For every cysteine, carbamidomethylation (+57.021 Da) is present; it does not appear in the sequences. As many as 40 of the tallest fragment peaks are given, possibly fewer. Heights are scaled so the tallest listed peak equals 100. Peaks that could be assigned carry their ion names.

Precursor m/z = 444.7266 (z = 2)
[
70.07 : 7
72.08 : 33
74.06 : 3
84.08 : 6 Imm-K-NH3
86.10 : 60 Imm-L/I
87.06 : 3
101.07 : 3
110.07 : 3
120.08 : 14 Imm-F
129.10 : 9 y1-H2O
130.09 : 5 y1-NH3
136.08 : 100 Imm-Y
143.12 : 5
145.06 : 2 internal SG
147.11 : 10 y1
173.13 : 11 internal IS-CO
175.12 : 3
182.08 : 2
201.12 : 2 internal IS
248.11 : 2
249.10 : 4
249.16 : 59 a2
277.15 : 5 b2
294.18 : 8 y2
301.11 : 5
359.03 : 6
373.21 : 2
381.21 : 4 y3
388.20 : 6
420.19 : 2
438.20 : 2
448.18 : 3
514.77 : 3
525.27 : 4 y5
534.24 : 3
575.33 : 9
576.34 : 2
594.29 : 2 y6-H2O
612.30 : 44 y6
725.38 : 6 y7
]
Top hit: YISGSSFK, 99%
Chemical formula: C41H61N9O13 | Calculated mass: 887.4389 Da | Matched intensity: 76% | Bond coverage: 6 of 7 | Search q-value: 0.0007 | Precursor neutral mass: 887.439 Da | Residues the ladder does not order: G4-S5

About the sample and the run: The sample: material: liver. The enzyme used for digestion was trypsin. Precursors were fragmented using HCD.